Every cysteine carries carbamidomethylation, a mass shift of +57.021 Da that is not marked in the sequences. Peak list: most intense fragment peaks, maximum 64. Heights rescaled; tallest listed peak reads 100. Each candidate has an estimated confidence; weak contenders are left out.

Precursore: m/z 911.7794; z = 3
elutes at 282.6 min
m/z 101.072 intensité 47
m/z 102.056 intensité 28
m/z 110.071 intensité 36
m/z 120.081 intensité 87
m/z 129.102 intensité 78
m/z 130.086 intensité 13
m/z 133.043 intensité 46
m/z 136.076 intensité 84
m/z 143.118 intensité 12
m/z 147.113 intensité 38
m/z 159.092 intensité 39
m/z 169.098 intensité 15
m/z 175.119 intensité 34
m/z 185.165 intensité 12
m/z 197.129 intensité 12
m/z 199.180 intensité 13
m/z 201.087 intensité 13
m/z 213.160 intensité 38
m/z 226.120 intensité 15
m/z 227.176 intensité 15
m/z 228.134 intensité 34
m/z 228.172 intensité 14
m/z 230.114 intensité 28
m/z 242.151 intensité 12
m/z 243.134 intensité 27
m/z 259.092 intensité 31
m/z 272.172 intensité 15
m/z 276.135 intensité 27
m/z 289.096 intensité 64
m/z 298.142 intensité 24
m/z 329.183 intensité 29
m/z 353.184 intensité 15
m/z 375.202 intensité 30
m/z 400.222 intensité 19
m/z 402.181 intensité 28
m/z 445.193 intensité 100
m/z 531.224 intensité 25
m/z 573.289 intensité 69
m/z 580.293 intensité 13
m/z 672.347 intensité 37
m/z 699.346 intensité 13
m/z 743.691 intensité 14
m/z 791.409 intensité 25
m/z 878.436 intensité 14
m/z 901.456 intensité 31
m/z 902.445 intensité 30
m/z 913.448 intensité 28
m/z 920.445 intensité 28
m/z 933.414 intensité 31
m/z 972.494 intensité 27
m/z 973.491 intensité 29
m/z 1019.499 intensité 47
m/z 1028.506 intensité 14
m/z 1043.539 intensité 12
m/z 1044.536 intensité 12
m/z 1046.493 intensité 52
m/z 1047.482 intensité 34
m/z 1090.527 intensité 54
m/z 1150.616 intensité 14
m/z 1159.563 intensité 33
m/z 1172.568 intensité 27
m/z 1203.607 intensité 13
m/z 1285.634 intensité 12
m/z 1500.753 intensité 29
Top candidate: QFVQWDELLCQLEAATQVKPAEE selected as M+1 (prob. 0.90)
Modifications: only the fixed ones
Molecular formula: C121H186N30O40S
Calculated monoisotopic mass: 2731.3163 Da
Share of listed intensity explained: 47%
Protein: Dynactin subunit 3 (DCTN3, O75935)
Residues: 164-186
Measured neutral mass: 2732.316 Da (M+1 peak)
Order taken from the database: Q1-F2, Q4-E7, C10-L12, T16-Q17, P20-E23
Annotation: 101.072 is a1 | 102.056 is imm E | 120.081 is imm F | 133.043 is imm C(cam) | 159.092 is imm W | 259.092 is y2-H2O | 276.135 is b2 | 298.142 is internal PAE | 329.183 is internal TQV | 375.202 is b3 | 400.222 is internal ATQV | 402.181 is internal LCQ | 445.193 is y4 | 531.224 is internal CQLE | 573.289 is y5 | 672.347 is y6 | 901.456 is y8 | 933.414 is b7 | 972.494 is y9 | 973.491 is y9 isotope | 1043.539 is y10 | 1044.536 is y10 isotope | 1046.493 is b8 | 1159.563 is b9 | 1172.568 is y11

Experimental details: Material from Homo sapiens was analysed. Experimental condition: material: ejaculated spermatozoa. Fragmentation method: HCD.